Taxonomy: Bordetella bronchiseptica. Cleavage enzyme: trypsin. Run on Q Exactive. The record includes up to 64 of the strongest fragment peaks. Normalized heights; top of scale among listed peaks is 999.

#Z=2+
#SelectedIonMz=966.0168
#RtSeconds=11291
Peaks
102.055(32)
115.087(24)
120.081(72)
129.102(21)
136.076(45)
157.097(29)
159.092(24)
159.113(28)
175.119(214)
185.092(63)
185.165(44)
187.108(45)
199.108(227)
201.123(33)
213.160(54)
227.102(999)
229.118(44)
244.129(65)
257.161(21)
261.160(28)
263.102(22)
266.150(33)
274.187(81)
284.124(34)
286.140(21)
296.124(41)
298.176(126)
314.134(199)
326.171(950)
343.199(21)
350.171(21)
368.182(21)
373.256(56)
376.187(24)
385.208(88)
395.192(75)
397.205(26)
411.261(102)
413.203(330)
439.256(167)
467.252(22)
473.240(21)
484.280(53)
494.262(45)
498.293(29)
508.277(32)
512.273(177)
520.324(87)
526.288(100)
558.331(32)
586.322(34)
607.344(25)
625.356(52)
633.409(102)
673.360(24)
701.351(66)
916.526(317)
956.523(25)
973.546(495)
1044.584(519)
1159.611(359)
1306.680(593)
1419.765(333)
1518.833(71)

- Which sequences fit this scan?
  VSPEVIFDAGPGEIFVVR - high, 99%

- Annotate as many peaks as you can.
  227.10 int. PE
326.17 int. PEV
1306.68 y12
1044.58 y10
973.55 y9
1159.61 y11
1419.77 y13
413.20 b4
916.53 y8
199.11 int. PE-CO
175.12 y1
314.13 int. SPE
512.27 b5
439.26 int. PEVI
633.41 y5
385.21 a4
520.32 y4
274.19 y2
395.19 b4-H2O
120.08 imm F
1518.83 y14
701.35 int. PEVIFD
185.09 int. SP
373.26 y3
213.16 int. VI
484.28 a5
625.36 b6
494.26 b5-H2O
187.11 b2
185.17 int. VI-CO
229.12 int. EV
296.12 int. SPE-H2O
284.12 int. PGE
586.32 int. PEVIF
266.15 b3-H2O
201.12 int. EV-CO
102.06 imm E
157.10 int. SP-CO
159.11 a2
261.16 int. IF
956.52 y9-NH3
607.34 b6-H2O
376.19 int. IFD
263.10 int. FD
257.16 y2-NH3